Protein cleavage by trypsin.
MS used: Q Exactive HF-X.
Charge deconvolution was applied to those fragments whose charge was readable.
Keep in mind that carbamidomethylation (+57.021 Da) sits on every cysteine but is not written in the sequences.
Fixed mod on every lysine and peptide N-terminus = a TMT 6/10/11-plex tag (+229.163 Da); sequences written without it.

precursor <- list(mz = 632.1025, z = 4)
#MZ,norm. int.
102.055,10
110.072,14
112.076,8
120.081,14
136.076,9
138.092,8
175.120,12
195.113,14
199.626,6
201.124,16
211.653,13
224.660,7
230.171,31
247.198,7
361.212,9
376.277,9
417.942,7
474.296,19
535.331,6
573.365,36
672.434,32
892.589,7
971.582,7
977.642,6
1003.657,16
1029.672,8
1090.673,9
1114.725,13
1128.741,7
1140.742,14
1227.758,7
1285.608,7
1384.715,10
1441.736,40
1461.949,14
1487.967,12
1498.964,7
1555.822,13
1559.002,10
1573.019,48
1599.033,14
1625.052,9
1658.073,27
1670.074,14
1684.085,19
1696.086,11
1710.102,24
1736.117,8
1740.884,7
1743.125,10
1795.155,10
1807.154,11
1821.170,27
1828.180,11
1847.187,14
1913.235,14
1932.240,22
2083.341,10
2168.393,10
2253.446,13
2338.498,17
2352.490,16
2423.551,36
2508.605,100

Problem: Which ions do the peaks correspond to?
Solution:
175.120  y1
1384.715  y9
1441.736  y10
1740.884  y13
361.212  b1
474.296  b2
573.365  b3
672.434  b4
971.582  b7
102.055  immonium E
136.076  immonium Y
230.171  whole tag

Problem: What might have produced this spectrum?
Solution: MIVVLGEIGGTEEYKICR
Assignment confidence: very high, 99%

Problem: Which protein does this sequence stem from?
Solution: ATP-citrate synthase (ACLY, P53396), residues 712 to 729.

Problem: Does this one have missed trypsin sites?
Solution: The count is 1, after K15.

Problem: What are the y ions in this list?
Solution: y1, y9, y10 and y13.